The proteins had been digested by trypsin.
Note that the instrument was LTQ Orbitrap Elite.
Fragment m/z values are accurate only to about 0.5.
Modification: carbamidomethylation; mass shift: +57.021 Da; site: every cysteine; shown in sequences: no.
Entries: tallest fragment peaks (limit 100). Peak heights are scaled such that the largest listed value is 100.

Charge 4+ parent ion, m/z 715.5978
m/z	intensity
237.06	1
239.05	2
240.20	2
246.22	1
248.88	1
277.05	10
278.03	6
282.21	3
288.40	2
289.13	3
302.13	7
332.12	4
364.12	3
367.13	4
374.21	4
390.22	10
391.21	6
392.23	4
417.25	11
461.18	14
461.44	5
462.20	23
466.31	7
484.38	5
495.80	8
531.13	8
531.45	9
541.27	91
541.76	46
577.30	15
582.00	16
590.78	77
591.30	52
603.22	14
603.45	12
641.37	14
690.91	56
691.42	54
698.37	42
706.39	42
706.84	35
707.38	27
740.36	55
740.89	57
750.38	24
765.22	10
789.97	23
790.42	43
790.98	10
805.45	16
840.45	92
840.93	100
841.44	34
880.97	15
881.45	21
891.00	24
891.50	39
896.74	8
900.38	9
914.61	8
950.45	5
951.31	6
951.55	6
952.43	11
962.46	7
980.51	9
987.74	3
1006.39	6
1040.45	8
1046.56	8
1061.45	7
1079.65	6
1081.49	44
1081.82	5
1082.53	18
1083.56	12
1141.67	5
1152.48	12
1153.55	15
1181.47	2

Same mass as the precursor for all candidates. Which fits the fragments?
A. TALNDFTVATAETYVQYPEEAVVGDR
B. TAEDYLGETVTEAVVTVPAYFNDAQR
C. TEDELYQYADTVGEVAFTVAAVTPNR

Chosen: B (TAEDYLGETVTEAVVTVPAYFNDAQR). b and y ions that find a matching peak: 0 for A, 16 for B and 1 for C.

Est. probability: 99%
Annotation:
374.21: y3
603.22: y5
1081.49: y9
541.27: y9^2
641.37: y11^2
891.00: y16^2
302.13: b3
417.25: b4
980.51: b9
1079.65: b10
690.91: b13^2
789.97: b15^2
962.46: b9-18
1061.45: b10-18
880.97: b17-18^2
952.43: a9
1152.48: a11
590.78: y10^2 or b11^2
740.36: y13^2 or b14^2
750.38: y6 or b7
840.45: y15^2 or b16^2